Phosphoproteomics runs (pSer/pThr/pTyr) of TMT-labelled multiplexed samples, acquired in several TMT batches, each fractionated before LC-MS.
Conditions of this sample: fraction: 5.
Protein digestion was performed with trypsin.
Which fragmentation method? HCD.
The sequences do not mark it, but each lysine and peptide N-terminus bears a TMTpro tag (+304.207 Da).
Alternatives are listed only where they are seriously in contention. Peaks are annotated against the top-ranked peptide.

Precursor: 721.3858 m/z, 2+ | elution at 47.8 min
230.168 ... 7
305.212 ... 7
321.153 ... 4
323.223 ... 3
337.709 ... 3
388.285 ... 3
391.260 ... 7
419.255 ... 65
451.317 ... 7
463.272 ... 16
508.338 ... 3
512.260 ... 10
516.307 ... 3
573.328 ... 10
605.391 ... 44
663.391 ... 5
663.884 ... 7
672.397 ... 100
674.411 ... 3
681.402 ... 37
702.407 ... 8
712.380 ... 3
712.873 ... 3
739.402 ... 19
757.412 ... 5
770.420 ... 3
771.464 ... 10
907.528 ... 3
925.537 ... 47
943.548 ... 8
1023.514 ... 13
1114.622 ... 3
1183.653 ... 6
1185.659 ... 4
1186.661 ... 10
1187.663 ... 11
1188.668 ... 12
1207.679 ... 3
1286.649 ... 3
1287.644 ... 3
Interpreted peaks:
y_1 +K 451.317
y_2 +G 508.338
y_3 +P 605.391
y_7 1023.514
y_7(2+) 512.260
b_1 +N 419.255
b_2 +P 516.307
b_3 +G 573.328
y_4-H3PO4 674.411
y_4-H3PO4(2+) 337.709
y_5-H3PO4 771.464
y_7-H3PO4 925.537
y_7-H3PO4(2+) 463.272
b_5-H3PO4 739.402
a_1 391.260
prec-H3PO4(2+) 672.397
prec-H2O(2+) 712.380
prec-NH3(2+) 712.873
tag ion 305.212
ID: NPGPS(ph)PGK
Match probability: 99%
Runners-up: none
PTMs: phosphorylation on S5 | Formula: C48[13C]14H103N12[15N]4O20P | Cleavages seen: 6 of 7 | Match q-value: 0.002 | Observed mass: 1440.757 Da | Order taken from the database: P4-S5